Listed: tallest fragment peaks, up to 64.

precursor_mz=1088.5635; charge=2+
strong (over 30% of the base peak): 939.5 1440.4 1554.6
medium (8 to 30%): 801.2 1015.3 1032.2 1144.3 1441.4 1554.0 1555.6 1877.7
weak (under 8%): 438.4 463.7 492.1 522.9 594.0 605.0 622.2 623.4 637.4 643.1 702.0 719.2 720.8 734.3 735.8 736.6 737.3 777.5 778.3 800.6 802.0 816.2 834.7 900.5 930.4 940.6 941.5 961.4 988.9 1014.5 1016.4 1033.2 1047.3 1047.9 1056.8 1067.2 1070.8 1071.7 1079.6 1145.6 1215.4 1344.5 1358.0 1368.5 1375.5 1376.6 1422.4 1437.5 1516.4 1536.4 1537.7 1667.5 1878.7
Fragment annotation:
643.1 → y5
801.2 → y7 +GT
1047.3 → y9 +FV
1144.3 → y10 +P
1215.4 → y11 +A
1440.4 → y13 +PQ
720.8 → y13^2
1554.6 → y14 +N
1667.5 → y15 +I
1877.7 → y17 +PL
939.5 → y17^2
988.9 → y18^2 +V
622.2 → b6
961.4 → b9 +NPQ
1032.2 → b10 +A
1375.5 → b13 +PFV
1536.4 → y14-H2O
930.4 → y17-H2O^2
492.1 → b5-NH3
605.0 → b6-NH3
719.2 → b7-NH3
1014.5 → b10-H2O
1015.3 → b10-NH3 or y19-H2O^2
1033.2 → b10 iso1
1376.6 → b13 iso1
1441.4 → y13 iso1
1555.6 → y14 iso1
1878.7 → y17 iso1
Assignment: QAVPLINPQAPFVGTGM[+15.9949]EYK
Posterior probability: 99%
Modified residues: oxidation on M17 | Intensity explained: 78% | Bond coverage: 10 of 19 | Organism: Trichococcus patagoniensis

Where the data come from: Sample from Trichococcus patagoniensis. Conditions of this sample: strain: DSM 18806T; material: cells; treatment: growth at 30 °C; extract: French press lysate, in-gel tryptic digest; fraction: gel slice a. The protease here was trypsin. MS instrument: LTQ Orbitrap | fragmentation: CID. Fragment masses are of low resolution, good to about 0.5 m/z.